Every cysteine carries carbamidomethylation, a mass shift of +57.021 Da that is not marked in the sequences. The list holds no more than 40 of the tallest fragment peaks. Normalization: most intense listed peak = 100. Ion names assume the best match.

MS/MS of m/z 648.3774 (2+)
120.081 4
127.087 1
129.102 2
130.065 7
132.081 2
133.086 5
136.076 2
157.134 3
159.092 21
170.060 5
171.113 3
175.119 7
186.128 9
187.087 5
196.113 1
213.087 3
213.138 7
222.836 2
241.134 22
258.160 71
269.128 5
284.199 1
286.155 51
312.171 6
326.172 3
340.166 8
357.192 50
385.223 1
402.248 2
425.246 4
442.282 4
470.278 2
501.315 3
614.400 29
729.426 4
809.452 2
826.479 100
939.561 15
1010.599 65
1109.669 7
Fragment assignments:
175.119 → y1
402.248 → y3
501.315 → y4
614.400 → y5
729.426 → y6
826.479 → y7
939.561 → y8
1010.599 → y9
1109.669 → y10
286.155 → b2
357.192 → b3
470.278 → b4
385.223 → y3-NH3
809.452 → y7-NH3
258.160 → a2
442.282 → a4
171.113 → internal VA
213.087 → internal PD
284.199 → internal VAL
326.172 → internal LPD
159.092 → W immonium
Candidates:
- WVALPDIVNLR (0.99)
Modified residues: none | Molecular formula: C61H98N16O15 | Mass error: +0.4 ppm | Explained intensity: 82% | Bonds covered: 9 of 10 | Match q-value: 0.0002 | Order not fixed by the main ion series: N9-L10

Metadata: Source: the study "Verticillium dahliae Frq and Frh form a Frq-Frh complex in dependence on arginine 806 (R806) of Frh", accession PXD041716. The specimen is from Verticillium dahliae JR2. Sample details: strain: JR2; material: mycelium; medium: simulated xylem medium; time: 2 days; extract: GFP pull-down eluate. Protein cleavage by trypsin. Source instrument: Q Exactive HF. Where isotope peaks gave a fragment's charge, it was converted to its singly charged m/z.